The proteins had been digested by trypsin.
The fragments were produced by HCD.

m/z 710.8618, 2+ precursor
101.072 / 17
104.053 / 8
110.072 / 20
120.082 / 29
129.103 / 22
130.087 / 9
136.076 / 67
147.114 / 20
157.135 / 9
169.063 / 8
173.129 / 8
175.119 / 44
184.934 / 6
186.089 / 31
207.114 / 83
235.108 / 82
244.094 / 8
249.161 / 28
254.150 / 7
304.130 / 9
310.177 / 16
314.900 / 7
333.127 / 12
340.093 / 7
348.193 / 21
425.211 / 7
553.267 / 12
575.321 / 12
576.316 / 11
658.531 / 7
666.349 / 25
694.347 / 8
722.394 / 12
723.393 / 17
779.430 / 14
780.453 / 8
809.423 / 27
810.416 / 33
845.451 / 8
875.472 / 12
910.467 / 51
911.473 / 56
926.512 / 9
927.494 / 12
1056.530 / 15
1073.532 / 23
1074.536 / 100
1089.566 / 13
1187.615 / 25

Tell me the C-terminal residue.
Arginine, R.

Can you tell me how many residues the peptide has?
12 residues in total.

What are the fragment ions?
175.119 = y1, 575.321 = y5, 722.394 = y6, 809.423 = y7, 910.467 = y8, 1073.532 = y9, 235.108 = b2, 348.193 = b3, 666.349 = y11-18^2, 207.114 = a2, 120.082 = immonium F, 136.076 = immonium Y, 911.473 = y8 isotope

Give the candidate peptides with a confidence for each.
AYIYTSFSVVDR (99%)

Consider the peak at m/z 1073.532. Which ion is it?
m/z 1073.532 = y9; the last 9 residues (YTSFSVVDR), charge 1+.

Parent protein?
Threonine dehydratase, mitochondrial (ILV1, P00927), residues 439 to 450.

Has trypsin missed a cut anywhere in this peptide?
The peptide contains none.

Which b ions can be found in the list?
b2 and b3.